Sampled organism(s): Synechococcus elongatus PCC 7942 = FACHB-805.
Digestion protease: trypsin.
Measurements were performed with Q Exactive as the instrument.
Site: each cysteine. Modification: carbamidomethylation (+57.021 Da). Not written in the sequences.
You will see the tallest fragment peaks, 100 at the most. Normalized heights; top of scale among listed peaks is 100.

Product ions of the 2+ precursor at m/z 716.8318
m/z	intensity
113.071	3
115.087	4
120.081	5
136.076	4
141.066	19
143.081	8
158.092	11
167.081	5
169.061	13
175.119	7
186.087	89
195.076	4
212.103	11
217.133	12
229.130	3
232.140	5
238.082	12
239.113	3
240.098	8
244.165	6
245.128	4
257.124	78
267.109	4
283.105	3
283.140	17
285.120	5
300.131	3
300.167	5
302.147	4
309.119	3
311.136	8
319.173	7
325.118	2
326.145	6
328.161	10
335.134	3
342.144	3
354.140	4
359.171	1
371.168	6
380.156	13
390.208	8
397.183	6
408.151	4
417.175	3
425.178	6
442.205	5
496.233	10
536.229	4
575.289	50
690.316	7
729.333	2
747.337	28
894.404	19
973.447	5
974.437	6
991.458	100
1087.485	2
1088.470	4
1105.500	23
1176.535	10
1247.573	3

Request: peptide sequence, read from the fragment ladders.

Taking the precursor at m/z 716.8318 with its charge of 2+, we get a neutral mass of 1431.649 Da.

Series: y; read from: C-terminus; start: water plus a proton (19.018):
y1 175.119: +156.101 = R
y2 232.140: +57.021 = G
y3 319.173: +87.033 = S
y4 390.208: +71.035 = A
y6 575.289: +185.081 = tentatively A + N, or G + Q, order unknown
y7 690.316: +115.027 = D
y8 747.337: +57.021 = G
y9 894.404: +147.067 = F
y10 991.458: +97.054 = P
y11 1105.500: +114.042 = N
y12 1176.535: +71.035 = A
y13 1247.573: +71.038 = A
Remaining mass between the last y ion and MH+: 185.08 = tentatively A + N, or G + Q, order unknown

b fragments, read from the N-terminus, starting with one proton (1.007):
b2 186.087: +185.080 = tentatively A + N, or G + Q, order unknown
b3 257.124: +71.037 = A
b4 328.161: +71.037 = A
b5 442.205: +114.044 = N

From these steps alone: [185.080 Da]AANPFGD[185.081 Da]ASGR.

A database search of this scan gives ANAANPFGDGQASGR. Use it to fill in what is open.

- AN: calculated 185.080, observed 185.080
- GQ: calculated 185.080, observed 185.081
Its calculated mass is 1431.649 Da, and the precursor gives 1431.649.

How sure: very high, 99%
Annotation: internal AA-CO = 115.087; imm F = 120.081; internal AA = 143.081; a2 = 158.092; b2-NH3 = 169.061; y1 = 175.119; b2 = 186.087; internal NP = 212.103; internal PF-CO = 217.133; a3 = 229.130; y2 = 232.140; b3-H2O = 239.113; b3-NH3 = 240.098; internal PF = 245.128; b3 = 257.124; internal ANP = 283.140; a4 = 300.167; y3-NH3 = 302.147; b4-NH3 = 311.136; y3 = 319.173; b4 = 328.161; internal NPF = 359.171; internal NAAN = 371.168; y4 = 390.208; internal PFGD = 417.175; b5-NH3 = 425.178; b5 = 442.205; y10(2+) = 496.233; y6 = 575.289; y7 = 690.316; y8-H2O = 729.333; y8 = 747.337; y9 = 894.404; y10-H2O = 973.447; y10-NH3 = 974.437; y10 = 991.458; y11-H2O = 1087.485; y11-NH3 = 1088.470; y11 = 1105.500; y12 = 1176.535; y13 = 1247.573